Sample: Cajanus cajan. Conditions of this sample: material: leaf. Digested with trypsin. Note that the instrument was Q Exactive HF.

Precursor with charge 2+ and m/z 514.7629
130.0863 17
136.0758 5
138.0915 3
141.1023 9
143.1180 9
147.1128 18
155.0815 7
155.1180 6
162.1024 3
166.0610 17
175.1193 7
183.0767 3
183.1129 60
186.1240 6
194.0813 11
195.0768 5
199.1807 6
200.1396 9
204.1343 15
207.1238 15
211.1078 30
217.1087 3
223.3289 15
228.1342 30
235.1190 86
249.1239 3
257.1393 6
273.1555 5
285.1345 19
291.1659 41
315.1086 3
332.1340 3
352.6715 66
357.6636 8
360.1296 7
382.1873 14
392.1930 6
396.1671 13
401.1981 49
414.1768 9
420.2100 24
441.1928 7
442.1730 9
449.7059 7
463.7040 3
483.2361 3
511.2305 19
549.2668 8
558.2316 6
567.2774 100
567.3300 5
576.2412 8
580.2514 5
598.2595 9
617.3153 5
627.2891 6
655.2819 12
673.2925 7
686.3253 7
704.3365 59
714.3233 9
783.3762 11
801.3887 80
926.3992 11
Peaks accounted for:
y1 +K	147.1128
y2 +G	204.1343
y3 +S	291.1659
y4 +E	420.2100
y5 +F	567.2774
y6 +H	704.3365
y6^2	352.6715
y7 +P	801.3887
y7^2	401.1981
b2 +LN	228.1342
y1-NH3	130.0863
y2-H2O	186.1240
y3-H2O	273.1555
y5-H2O	549.2668
y6-H2O	686.3253
y7-H2O	783.3762
y7-H2O^2	392.1930
y8-NH3^2	449.7059
b2-NH3	211.1078
a2	200.1396
int(PH-CO)	207.1238
int(PH)	235.1190
int(HF-CO)	257.1393
int(HF)	285.1345
int(PHF)	382.1873
int(HFE-H2O)	396.1671
int(HFE)	414.1768
int(PHFE)	511.2305
int(PHFES)	598.2595
int(PHFESG)	655.2819
Peptide matches: {"LNPHFESGK": "99%"}
Mods: none
Molecular formula: C46H69N13O14
Monoisotopic mass: 1027.5087 Da
Precursor mass error: +2.5 ppm
Bonds covered: 7 of 8
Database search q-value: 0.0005
Neutral mass: 1027.511 Da
Residues whose order the peaks leave open: L1-N2